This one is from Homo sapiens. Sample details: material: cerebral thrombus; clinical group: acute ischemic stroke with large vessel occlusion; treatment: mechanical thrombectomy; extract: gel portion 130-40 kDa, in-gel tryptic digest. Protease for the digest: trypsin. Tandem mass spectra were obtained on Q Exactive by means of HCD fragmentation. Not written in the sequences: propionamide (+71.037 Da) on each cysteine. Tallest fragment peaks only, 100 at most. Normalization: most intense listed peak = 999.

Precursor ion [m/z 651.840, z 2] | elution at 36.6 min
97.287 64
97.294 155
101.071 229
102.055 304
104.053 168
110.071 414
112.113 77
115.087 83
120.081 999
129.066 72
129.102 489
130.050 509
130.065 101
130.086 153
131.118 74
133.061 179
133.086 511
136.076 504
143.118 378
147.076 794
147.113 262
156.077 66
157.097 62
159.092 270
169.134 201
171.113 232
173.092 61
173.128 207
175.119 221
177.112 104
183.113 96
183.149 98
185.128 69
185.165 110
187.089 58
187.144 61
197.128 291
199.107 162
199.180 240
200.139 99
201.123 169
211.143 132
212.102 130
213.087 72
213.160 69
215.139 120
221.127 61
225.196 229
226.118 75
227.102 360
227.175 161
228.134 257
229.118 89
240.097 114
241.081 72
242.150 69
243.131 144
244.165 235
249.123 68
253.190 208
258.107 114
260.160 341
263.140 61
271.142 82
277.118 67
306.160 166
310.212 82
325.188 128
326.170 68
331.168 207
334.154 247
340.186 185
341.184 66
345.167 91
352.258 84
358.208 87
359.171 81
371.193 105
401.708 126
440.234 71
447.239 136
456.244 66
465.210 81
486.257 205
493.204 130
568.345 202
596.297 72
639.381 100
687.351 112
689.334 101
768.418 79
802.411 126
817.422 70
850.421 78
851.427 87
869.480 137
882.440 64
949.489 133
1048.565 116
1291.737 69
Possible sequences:
#1 WFLLEQPEIQ (prob. 98%)
Formula: C63H91N13O17 | Calculated mass: 1301.6656 Da | Share of listed intensity explained: 29% | Bond coverage: 5 of 9 | Species: Homo sapiens | Observed mass: 1301.665 Da | Termini: one end was not made by the enzyme | Residues the ladder does not order: W1-F2, L4-Q6, P7-E8
Annotated peaks: 101.071: immonium Q; 102.055: immonium E; 120.081: immonium F; 129.066: y1-H2O; 130.050: y1-NH3; 147.076: y1; 159.092: immonium W; 242.150: y2-H2O; 243.131: y2-NH3; 260.160: y2; 306.160: a2; 334.154: b2; 340.186: PEI internal; 371.193: y3-H2O; 447.239: b3; 486.257: y4; 596.297: y5-H2O; 817.422: b6